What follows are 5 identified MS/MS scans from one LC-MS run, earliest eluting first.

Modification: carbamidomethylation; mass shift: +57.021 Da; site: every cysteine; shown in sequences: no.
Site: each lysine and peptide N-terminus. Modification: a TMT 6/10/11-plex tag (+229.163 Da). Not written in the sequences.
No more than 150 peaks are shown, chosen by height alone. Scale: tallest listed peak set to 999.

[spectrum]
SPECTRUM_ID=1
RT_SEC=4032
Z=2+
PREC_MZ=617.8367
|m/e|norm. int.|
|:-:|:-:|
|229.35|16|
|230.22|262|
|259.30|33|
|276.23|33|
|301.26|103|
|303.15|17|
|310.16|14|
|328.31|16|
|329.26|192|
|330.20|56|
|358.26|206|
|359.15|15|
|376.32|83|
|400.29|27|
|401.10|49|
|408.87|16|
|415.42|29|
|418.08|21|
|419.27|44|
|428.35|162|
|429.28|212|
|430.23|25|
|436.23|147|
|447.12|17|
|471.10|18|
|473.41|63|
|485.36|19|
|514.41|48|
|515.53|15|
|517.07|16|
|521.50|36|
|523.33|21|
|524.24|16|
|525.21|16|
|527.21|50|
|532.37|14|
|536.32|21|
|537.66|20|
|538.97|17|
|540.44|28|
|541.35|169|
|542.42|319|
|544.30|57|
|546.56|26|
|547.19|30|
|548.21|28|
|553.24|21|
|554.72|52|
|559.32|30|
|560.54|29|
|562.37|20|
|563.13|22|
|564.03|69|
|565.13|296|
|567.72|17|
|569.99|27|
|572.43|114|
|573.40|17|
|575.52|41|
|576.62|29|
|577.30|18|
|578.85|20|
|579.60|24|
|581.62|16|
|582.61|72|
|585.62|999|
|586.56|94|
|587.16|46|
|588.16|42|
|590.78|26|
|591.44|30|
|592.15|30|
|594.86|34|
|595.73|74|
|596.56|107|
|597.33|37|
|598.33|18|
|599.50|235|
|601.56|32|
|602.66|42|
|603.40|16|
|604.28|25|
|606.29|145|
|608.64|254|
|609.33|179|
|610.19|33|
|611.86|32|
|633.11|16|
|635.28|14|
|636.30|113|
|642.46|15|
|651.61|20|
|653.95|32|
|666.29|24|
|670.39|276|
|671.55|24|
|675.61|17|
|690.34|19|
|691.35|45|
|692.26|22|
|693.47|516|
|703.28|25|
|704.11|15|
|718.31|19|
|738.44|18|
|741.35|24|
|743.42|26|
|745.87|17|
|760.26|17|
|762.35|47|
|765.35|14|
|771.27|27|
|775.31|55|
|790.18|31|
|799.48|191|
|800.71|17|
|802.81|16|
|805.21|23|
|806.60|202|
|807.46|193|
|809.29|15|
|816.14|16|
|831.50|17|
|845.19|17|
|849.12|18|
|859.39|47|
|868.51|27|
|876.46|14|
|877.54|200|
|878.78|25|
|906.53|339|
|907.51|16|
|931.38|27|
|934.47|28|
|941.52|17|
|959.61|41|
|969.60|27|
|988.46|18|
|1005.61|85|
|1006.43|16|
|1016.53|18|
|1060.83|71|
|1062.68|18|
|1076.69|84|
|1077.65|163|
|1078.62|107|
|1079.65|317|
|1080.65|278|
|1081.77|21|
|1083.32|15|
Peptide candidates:
  VVLEECTR	0.99
Modified residues: only the fixed ones
Cleavages seen: 6 of 7
Source protein: F-box domain-containing protein (PAPYR_8058, A0ABQ8UIL6)
Peak labels:
  276.23 y2
  301.26 a1
  329.26 b1
  400.29 a2
  428.35 b2
  436.23 y3
  523.33 b3-H2O
  541.35 b3
  565.13 y4
  670.39 b4
  671.55 b4 isotope
  799.48 b5
  906.53 y7
  907.51 y7 isotope
  959.61 b6

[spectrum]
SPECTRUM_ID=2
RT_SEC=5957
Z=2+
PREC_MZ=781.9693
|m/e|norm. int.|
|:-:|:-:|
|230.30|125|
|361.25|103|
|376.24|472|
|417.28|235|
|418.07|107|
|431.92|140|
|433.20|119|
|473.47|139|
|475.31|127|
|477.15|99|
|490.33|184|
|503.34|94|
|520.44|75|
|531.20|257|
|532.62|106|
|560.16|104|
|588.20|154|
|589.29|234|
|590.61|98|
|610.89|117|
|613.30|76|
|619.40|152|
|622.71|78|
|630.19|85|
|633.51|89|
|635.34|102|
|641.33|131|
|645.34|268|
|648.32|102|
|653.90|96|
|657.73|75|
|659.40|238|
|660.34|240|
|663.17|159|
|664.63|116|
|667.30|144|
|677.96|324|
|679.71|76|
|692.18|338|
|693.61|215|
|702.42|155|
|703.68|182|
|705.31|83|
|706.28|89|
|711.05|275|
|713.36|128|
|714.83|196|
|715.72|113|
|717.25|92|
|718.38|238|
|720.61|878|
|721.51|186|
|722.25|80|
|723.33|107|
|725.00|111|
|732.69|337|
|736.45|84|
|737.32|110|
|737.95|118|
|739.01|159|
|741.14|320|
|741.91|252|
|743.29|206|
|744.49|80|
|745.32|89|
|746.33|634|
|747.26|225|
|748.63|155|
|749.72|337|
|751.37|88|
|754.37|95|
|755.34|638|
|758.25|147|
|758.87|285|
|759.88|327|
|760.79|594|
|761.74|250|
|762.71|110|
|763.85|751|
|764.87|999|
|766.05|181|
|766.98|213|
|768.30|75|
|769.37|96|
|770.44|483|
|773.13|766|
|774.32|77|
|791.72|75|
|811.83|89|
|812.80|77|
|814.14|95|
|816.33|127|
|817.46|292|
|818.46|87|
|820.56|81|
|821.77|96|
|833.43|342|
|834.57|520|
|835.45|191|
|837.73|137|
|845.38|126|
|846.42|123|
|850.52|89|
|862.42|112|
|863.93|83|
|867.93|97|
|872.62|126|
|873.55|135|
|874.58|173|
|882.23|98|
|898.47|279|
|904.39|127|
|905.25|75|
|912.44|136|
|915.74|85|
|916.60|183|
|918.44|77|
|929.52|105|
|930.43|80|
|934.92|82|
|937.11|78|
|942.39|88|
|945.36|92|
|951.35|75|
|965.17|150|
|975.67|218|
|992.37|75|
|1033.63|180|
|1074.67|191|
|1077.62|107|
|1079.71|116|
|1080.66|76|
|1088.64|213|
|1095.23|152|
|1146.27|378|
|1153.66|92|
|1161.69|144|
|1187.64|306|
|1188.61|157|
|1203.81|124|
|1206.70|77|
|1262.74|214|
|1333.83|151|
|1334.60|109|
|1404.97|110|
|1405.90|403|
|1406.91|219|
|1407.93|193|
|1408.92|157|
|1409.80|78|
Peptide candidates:
  ATWGTATGLVK	0.90
Modified residues: only the fixed ones
Cleavages seen: 6 of 10
Source protein: FAD-dependent oxidoreductase (PAPYR_235, A0ABQ8UV78)
Peak labels:
  376.24 y1
  475.31 y2
  588.20 b3
  645.34 b4 or y4
  746.33 b5 or y5
  773.13 p-H2O^2
  817.46 y6
  818.46 y6 isotope
  1088.64 b9
  1161.69 y9
  1187.64 b10
  1188.61 b10 isotope
  1262.74 y10

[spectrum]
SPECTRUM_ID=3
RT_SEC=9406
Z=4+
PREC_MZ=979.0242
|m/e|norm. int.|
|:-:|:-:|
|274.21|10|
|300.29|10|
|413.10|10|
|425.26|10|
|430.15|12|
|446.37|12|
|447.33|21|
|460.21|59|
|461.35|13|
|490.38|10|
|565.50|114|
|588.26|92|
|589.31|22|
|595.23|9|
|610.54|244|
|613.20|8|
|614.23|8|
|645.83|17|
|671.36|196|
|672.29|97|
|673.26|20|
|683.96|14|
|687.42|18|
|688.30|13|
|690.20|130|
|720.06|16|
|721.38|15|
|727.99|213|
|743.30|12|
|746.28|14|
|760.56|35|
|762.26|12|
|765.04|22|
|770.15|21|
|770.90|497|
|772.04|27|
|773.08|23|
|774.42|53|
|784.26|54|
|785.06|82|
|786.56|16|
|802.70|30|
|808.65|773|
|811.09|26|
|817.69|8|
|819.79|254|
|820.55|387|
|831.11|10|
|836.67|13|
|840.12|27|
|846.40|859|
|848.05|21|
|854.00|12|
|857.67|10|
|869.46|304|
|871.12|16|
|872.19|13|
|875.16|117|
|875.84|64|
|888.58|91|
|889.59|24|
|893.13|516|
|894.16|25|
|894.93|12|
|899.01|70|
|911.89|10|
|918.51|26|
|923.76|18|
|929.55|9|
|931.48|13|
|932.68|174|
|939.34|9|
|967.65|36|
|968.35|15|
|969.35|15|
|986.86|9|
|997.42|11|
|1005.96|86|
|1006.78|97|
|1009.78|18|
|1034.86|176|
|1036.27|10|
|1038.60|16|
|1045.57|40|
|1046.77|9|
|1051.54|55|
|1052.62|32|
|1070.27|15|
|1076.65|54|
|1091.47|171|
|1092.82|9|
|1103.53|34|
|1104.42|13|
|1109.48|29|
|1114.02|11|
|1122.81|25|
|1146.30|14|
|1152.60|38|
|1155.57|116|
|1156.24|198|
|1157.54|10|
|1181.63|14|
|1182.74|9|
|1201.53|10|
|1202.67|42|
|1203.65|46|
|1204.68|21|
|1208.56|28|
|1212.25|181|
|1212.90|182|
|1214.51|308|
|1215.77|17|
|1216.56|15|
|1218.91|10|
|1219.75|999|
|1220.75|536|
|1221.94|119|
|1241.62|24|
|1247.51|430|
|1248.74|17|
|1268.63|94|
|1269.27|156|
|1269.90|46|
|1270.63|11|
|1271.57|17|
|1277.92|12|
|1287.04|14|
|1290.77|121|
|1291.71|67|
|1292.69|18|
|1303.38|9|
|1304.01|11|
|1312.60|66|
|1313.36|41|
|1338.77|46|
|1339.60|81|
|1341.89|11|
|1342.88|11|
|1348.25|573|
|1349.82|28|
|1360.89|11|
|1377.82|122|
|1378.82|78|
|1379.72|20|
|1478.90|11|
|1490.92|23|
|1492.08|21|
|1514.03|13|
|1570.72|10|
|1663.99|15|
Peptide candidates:
  TIESIVTRPDPEAPQFGLELISAPAYNSVQWVR	0.99
Modified residues: only the fixed ones
Cleavages seen: 17 of 32
Source protein: Narbonolide/10-deoxymethynolide synthase PikA1 (PAPYR_8948, A0ABQ8U9J5)
Peak labels:
  460.21 y3
  461.35 y3 isotope
  565.50 b8^2
  588.26 y4
  589.31 y4 isotope
  610.54 y10^2
  671.36 b10^2
  774.42 y6
  802.70 y14^2
  888.58 y7
  889.59 y7 isotope
  932.68 b15^2
  1005.96 b16^2
  1034.86 b17^2
  1051.54 y8
  1052.62 y8 isotope
  1091.47 b18^2
  1122.81 y9
  1155.57 b19^2
  1202.67 y10-NH3
  1212.25 b20^2
  1219.75 y10
  1220.75 y10 isotope
  1268.63 b21^2
  1290.77 y11
  1291.71 y11 isotope
  1312.60 b22^2
  1338.77 b23-H2O^2
  1377.82 y12
  1378.82 y12 isotope
  1490.92 y13
  1492.08 y13 isotope

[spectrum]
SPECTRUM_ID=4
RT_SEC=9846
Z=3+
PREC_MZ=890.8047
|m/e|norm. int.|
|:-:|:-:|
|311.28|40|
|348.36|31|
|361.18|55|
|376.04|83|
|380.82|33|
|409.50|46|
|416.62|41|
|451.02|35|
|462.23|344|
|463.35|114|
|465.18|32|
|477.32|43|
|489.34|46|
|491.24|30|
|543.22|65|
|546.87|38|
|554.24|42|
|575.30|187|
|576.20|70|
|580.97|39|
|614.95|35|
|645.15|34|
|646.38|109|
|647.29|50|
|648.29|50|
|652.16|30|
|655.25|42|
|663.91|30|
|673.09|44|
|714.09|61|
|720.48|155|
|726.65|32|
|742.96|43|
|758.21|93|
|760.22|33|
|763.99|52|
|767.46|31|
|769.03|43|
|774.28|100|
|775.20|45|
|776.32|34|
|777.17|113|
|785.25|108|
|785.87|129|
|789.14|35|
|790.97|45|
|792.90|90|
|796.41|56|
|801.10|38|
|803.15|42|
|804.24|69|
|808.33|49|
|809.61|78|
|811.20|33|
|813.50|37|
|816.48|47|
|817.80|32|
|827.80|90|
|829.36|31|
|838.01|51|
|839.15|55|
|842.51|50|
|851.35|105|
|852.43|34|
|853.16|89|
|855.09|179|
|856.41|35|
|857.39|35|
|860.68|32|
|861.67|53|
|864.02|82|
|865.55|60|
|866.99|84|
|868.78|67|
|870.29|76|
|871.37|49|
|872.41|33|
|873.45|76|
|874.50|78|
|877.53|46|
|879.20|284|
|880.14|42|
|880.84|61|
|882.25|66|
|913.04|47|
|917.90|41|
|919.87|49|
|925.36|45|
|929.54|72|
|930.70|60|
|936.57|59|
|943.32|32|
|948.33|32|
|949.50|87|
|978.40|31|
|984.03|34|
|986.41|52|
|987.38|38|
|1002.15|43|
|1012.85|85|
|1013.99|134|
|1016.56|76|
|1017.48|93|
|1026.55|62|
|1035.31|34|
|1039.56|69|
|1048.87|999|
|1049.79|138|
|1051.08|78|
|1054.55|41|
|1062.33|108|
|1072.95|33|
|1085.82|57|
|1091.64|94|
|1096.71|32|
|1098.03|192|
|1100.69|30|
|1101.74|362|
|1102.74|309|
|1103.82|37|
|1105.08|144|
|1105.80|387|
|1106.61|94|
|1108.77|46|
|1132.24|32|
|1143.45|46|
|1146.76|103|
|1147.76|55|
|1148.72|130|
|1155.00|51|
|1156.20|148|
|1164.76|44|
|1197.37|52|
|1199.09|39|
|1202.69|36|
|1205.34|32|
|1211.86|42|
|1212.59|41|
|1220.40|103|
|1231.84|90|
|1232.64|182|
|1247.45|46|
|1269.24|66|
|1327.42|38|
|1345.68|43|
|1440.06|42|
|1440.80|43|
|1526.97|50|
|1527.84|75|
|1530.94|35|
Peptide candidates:
  WLGETLGDPQLSQELQAITEGR	0.99
Modified residues: only the fixed ones
Cleavages seen: 11 of 21
Source protein: Guanine nucleotide-binding protein-like 1 (PAPYR_6317, A0ABQ8UFM5)
Peak labels:
  361.18 y3
  462.23 y4
  463.35 y4 isotope
  575.30 y5
  576.20 y5 isotope
  646.38 y6
  647.29 y6 isotope
  720.48 b11^2
  774.28 y7
  775.20 y7 isotope
  785.87 y14^2
  816.48 b5
  827.80 b13^2
  929.54 b6
  1012.85 b16^2
  1016.56 y9
  1048.87 b17^2
  1101.74 b8
  1102.74 b8 isotope
  1105.08 b18^2
  1146.76 b19-H2O^2
  1220.40 b20^2
  1231.84 y11

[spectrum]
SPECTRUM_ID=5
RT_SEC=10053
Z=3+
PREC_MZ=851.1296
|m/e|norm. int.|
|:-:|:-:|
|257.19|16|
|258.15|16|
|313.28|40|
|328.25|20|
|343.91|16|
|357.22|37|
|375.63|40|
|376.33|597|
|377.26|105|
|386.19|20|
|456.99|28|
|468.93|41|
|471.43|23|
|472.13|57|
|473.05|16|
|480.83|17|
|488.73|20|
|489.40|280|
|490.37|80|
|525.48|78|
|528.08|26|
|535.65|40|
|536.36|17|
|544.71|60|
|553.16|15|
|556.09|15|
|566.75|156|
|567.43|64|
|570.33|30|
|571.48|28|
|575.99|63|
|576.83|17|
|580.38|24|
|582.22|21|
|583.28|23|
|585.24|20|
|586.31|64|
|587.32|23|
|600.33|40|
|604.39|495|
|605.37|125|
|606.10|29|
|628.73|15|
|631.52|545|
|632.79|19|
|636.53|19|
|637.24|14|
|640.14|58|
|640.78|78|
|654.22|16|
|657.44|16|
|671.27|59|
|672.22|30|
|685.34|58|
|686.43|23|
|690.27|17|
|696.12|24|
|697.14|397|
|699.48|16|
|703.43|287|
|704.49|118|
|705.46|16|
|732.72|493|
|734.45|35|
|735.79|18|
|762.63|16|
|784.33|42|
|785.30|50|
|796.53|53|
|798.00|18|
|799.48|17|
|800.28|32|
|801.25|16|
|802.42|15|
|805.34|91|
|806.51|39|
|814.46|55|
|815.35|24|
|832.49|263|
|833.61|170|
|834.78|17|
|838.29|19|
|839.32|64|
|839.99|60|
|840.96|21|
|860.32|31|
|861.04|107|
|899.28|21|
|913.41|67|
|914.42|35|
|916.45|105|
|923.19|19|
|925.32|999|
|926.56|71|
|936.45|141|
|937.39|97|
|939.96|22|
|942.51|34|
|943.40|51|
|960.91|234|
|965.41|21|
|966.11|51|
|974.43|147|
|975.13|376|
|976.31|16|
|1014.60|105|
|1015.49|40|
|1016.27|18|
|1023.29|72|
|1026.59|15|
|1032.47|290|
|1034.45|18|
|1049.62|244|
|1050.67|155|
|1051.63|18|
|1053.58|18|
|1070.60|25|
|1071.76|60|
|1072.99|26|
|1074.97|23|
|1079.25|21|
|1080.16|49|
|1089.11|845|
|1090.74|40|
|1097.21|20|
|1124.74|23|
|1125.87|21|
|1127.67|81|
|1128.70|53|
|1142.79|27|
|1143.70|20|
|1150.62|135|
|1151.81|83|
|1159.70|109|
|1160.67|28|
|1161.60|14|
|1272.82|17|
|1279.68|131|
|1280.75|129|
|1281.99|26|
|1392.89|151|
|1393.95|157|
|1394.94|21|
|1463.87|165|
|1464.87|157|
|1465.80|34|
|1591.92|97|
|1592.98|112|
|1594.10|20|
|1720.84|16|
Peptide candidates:
  FLDEAMLTELAQQEVDLK	0.99
Modified residues: only the fixed ones
Cleavages seen: 14 of 17
Source protein: Small nuclear ribonucleoprotein component (PAPYR_3939, A0ABQ8UKZ9)
Peak labels:
  376.33 y1
  489.40 y2
  580.38 y8^2
  604.39 y3
  631.52 b9-H2O^2
  697.14 b10^2
  703.43 y4
  704.49 y4 isotope
  732.72 b11^2
  734.45 b4
  796.53 b12^2
  805.34 b5
  806.51 b5 isotope
  832.49 y5
  833.61 y5 isotope
  916.45 b14-H2O^2 or b14-NH3^2
  925.32 b14^2
  936.45 b6
  937.39 b6 isotope
  974.43 b15^2 or y15^2
  1032.47 b16^2 or b7-NH3
  1049.62 b7
  1050.67 b7 isotope
  1070.60 y7-H2O
  1150.62 b8
  1151.81 b8 isotope
  1159.70 y8
  1160.67 y8 isotope
  1279.68 b9
  1280.75 b9 isotope
  1392.89 b10
  1393.95 b10 isotope
  1463.87 b11
  1464.87 b11 isotope
  1591.92 b12
  1592.98 b12 isotope

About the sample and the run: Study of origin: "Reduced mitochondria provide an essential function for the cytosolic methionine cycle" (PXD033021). The sample was sourced from Paratrimastix pyriformis. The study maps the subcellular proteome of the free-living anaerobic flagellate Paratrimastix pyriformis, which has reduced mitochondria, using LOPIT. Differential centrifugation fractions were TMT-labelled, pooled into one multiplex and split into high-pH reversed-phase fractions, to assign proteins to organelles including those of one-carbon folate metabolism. The sample: material: cells; tmt channels: differential centrifugation subcellular fractions (LOPIT). Cleavage enzyme: trypsin. Acquisition: CID on Orbitrap Fusion. Fragment masses are of low resolution, good to about 0.5 m/z.